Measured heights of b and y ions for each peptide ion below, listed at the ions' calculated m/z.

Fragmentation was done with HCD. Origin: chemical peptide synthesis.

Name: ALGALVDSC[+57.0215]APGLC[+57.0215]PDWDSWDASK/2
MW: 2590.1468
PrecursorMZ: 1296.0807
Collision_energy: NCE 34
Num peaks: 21
147.113 120 y1
185.128 192 b2
234.145 135 y2
242.150 999 b3
305.182 206 y3
313.187 841 b4
420.209 300 y4
426.271 439 b5
525.340 169 b6
606.288 173 y5
640.366 57 b7
693.320 545 y6
808.347 222 y7
994.427 431 y8
1109.453 64 y9
1206.506 690 y10
1366.537 166 y11
1479.621 58 y12
1536.642 102 y13
1633.695 644 y14
1704.732 100 y15

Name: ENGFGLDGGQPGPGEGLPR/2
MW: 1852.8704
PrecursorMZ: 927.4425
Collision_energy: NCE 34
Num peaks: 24
175.119 65 y1
244.093 27 b2
272.172 160 y2
301.114 64 b3
385.256 17 y3
440.238 14 y9++
442.277 139 y4
448.183 13 b4
505.204 8 b5
571.320 17 y5
618.288 11 b6
628.341 12 y6
725.394 113 y7
782.416 70 y8
847.358 8 b9
879.468 999 y9
1007.527 37 y10
1064.548 79 y11
1121.570 267 y12
1236.597 250 y13
1349.681 44 y14
1406.702 134 y15
1553.771 9 y16
1610.792 10 y17

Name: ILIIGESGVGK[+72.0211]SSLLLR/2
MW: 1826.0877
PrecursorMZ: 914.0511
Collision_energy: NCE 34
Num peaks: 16
175.119 446 y1
227.175 999 b2
288.203 115 y2
340.259 333 b3
401.287 56 y3
601.403 97 y5
688.435 220 y6
888.551 102 y7
945.573 586 y8
1044.641 140 y9
1101.663 270 y10
1188.695 450 y11
1317.737 155 y12
1374.759 729 y13
1487.843 269 y14
1600.927 95 y15

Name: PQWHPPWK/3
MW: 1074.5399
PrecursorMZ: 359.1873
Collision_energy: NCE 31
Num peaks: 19
147.113 427 y1
226.119 359 b2
264.152 999 y4++
275.132 176 b4++
323.658 103 b5++
332.682 89 y5++
333.192 237 y2
372.185 42 b6++
412.198 254 b3
425.722 96 y6++
430.245 536 y3
465.224 50 b7++
489.751 23 y7++
527.298 855 y4
549.257 245 b4
646.310 21 b5
664.357 40 y5
743.362 6 b6
850.436 8 y6

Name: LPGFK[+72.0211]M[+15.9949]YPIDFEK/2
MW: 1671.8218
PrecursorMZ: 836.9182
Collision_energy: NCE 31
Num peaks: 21
147.113 688 y1
211.144 214 b2
268.166 199 b3
276.155 289 y2
381.696 43 b6++
415.234 187 b4
423.224 429 y3
456.229 29 y7++
463.228 113 b7++
538.251 483 y4
615.350 170 b5
629.805 3 y9++
699.344 19 b11++
748.388 999 y6
762.385 80 b6
763.865 62 b12++
780.376 734 y12++
911.451 204 y7
925.449 94 b7
1022.502 46 b8
1250.613 14 b10

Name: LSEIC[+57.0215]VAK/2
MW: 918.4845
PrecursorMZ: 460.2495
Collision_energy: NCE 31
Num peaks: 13
147.113 351 y1
201.123 404 b2
218.150 194 y2
317.218 127 y3
330.166 111 b3
360.191 56 y6++
403.707 3 y7++
477.249 258 y4
590.333 273 y5
603.281 8 b5
702.349 47 b6
719.376 800 y6
806.408 999 y7

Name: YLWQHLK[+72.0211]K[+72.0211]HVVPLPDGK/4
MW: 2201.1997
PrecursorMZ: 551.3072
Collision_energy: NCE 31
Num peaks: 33
147.113 763 y1
204.134 999 y2
208.611 43 y4++
265.153 5 y5++
277.155 273 b2
313.679 86 y6++
319.161 85 y3
321.187 28 y9+++
363.213 26 y7++
416.214 864 y4
463.234 6 b3
492.292 13 y12+++
493.270 71 b10+++
529.298 108 y5
537.979 30 y13+++
580.665 47 y14+++
581.335 129 y10++
621.338 21 b8++
626.351 785 y6
642.691 303 y15+++
680.386 174 y16+++
681.393 35 y11++
689.867 112 b9++
725.419 313 y7
728.352 64 b5
737.935 58 y12++
739.401 123 b10++
788.935 229 b11++
806.464 296 y13++
824.488 87 y8
837.462 10 b12++
870.494 51 y14++
1161.663 21 y10

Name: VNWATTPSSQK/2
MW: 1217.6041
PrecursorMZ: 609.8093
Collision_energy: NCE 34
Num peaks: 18
147.113 174 y1
214.119 449 b2
273.648 7 y5++
275.171 55 y2
324.172 6 y6++
362.203 122 y3
400.198 118 b3
449.235 57 y4
471.235 29 b4
503.254 6 y9++
546.288 999 y5
560.275 49 y10++
647.336 285 y6
748.384 657 y7
819.421 683 y8
944.447 7 b9
1005.500 435 y9
1119.543 43 y10

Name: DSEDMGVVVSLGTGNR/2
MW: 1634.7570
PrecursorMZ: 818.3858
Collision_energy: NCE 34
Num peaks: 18
175.119 485 y1
203.066 113 b2
332.109 115 b3
346.183 40 y3
447.136 210 b4
447.231 60 y4
504.252 262 y5
617.337 122 y6
635.198 102 b6
704.369 506 y7
734.266 102 b7
803.437 663 y8
902.505 999 y9
932.403 70 b9
1001.574 187 y10
1058.595 698 y11
1189.636 141 y12
1304.663 113 y13

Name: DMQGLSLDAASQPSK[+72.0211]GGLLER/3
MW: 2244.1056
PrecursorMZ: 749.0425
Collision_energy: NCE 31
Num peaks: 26
175.119 291 y1
247.075 61 b2
294.179 15 y5++
304.162 67 y2
375.133 40 b3
417.246 47 y3
432.155 50 b4
514.790 315 y9++
530.330 6 y4
545.239 48 b5
587.351 95 y5
632.271 21 b6
644.373 357 y6
745.355 33 b7
807.428 47 y15++
829.888 15 b16++
844.489 19 y7
860.382 73 b8
931.419 42 b9
931.521 64 y8
971.483 45 b19++
1028.573 999 y9
1089.488 33 b11
1156.632 32 y10
1243.664 59 y11
1385.738 23 y13

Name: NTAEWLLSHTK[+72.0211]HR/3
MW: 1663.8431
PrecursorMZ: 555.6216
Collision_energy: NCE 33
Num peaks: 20
175.119 313 y1
216.098 495 b2
287.135 76 b3
312.178 132 y2
375.704 201 y5++
416.178 27 b4
419.220 316 y6++
475.762 467 y7++
512.294 170 y3
532.304 599 y8++
613.342 458 y4
625.344 629 y9++
689.865 559 y10++
725.383 644 y11++
750.401 438 y5
775.907 100 y12++
837.433 999 y6
950.517 699 y7
1063.601 225 y8
1249.680 46 y9